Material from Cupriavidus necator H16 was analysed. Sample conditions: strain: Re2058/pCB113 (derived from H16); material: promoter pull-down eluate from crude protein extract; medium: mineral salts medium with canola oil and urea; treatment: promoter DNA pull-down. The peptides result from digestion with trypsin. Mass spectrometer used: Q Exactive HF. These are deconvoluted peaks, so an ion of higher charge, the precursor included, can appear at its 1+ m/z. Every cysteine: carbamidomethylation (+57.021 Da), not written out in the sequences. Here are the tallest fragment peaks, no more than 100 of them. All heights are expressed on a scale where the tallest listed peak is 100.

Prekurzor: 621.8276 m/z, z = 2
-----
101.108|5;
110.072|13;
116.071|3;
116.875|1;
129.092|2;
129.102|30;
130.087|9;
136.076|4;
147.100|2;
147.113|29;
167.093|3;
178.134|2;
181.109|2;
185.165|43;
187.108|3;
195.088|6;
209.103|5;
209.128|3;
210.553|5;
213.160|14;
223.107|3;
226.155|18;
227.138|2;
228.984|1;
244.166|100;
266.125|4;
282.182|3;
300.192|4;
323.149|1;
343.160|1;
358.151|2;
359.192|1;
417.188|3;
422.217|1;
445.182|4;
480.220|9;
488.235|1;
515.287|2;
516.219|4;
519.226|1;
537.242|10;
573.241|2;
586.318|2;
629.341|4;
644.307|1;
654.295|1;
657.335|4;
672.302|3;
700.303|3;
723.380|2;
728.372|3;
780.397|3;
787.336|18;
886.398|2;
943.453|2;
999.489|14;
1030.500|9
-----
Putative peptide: LVSYGHAGVDPK
Posterior probability: 0.99
Alternatives: nothing close
Mods: none
Calculated monoisotopic mass: 1241.6404 Da
Mass error: +0.2 ppm
Intensity explained: 80%
Cleavages seen: 9 of 11
Species: Cupriavidus necator
What each peak is:
m/z 101.108: imm. K
m/z 110.072: imm. H
m/z 129.102: y1-18
m/z 130.087: y1-17
m/z 136.076: imm. Y
m/z 147.113: y1
m/z 167.093: int(GH-28)
m/z 181.109: int(HA-28)
m/z 185.165: a2
m/z 187.108: int(VS)
m/z 195.088: int(GH)
m/z 209.103: int(HA)
m/z 213.160: b2
m/z 226.155: y2-18
m/z 227.138: y2-17
m/z 244.166: y2
m/z 266.125: int(GHA)
m/z 282.182: b3-18
m/z 300.192: b3
m/z 343.160: int(AGVD)
m/z 358.151: int(YGH)
m/z 359.192: y3
m/z 445.182: int(SYGH)
m/z 515.287: y5
m/z 586.318: y6
m/z 629.341: a6
m/z 657.335: b6
m/z 723.380: y7
m/z 728.372: b7
m/z 780.397: y8
m/z 943.453: y9
m/z 999.489: b10
m/z 1030.500: y10